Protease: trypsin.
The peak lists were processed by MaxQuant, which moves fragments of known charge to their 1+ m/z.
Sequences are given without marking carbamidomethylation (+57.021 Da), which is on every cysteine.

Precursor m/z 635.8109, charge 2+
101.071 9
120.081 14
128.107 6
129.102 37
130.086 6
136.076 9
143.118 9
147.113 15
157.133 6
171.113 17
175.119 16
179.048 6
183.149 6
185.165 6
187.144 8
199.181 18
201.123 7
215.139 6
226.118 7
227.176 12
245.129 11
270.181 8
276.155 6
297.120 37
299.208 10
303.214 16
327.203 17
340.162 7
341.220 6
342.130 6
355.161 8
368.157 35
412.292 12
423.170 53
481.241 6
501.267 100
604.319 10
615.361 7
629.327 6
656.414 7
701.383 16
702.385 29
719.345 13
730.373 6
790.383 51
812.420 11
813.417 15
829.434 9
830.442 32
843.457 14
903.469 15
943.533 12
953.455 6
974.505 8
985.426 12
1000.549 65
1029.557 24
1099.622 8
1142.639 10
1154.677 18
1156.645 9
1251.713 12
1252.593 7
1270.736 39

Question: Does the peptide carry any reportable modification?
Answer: Yes - cyclisation to pyroglutamate on the N-terminus.

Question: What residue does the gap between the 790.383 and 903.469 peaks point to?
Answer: The peaks are 113.086 apart, matching leucine or isoleucine (L/I) with residue mass 113.084.

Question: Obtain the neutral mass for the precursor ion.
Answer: Multiplying (m/z − 1.00728) by 2 gives a neutral mass of 1269.607 Da.

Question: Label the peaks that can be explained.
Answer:
* 175.119 = y1
* 303.214 = y2
* 604.319 = y4
* 719.345 = y5
* 790.383 = y6
* 903.469 = y7
* 974.505 = y8
* 297.120 = b3
* 368.157 = b4
* 481.241 = b5
* 340.162 = a4
* 101.071 = immonium Q

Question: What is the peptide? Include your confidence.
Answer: [-17.0265]-QANAIADWDKR, secure

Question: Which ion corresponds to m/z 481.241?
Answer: It is b5 at m/z 481.241: the first 5 residues (QANAI), charge 1+.